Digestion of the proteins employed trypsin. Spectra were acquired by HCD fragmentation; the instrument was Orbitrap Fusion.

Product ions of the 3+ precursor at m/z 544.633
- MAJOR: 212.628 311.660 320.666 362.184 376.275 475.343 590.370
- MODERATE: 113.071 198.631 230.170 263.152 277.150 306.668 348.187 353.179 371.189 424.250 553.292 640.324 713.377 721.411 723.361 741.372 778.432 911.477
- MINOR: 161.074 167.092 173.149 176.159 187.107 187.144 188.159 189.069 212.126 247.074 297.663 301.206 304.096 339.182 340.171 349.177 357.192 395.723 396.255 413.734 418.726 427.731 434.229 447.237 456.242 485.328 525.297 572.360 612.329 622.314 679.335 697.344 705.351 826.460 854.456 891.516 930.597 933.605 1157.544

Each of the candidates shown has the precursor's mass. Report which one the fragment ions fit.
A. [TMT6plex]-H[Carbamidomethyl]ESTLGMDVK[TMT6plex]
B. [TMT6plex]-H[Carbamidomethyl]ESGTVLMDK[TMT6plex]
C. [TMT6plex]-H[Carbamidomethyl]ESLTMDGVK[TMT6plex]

The peptide is [TMT6plex]-H[Carbamidomethyl]ESTLGMDVK[TMT6plex] (A).

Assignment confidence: probable
Peaks accounted for: 161.074 (int. GM-CO) | 189.069 (int. GM) | 212.628 (b1^2+) | 230.170 (tag ion) | 247.074 (int. MD) | 277.150 (b2^2+) | 304.096 (int. GMD) | 311.660 (b3-H2O^2+) | 320.666 (b3^2+) | 362.184 (b4-H2O^2+) | 371.189 (b4^2+) | 376.275 (y1) | 396.255 (a1) | 418.726 (b5-H2O^2+) | 424.250 (b1) | 427.731 (b5^2+) | 447.237 (b6-H2O^2+) | 456.242 (b6^2+) | 475.343 (y2) | 525.297 (a2) | 553.292 (b2) | 572.360 (y3-H2O) | 590.370 (y3) | 612.329 (a3) | 622.314 (b3-H2O) | 640.324 (b3) | 713.377 (a4) | 721.411 (y4) | 723.361 (b4-H2O) | 741.372 (b4) | 778.432 (y5) | 826.460 (a5) | 854.456 (b5) | 891.516 (y6) | 911.477 (b6) | 1157.544 (b8)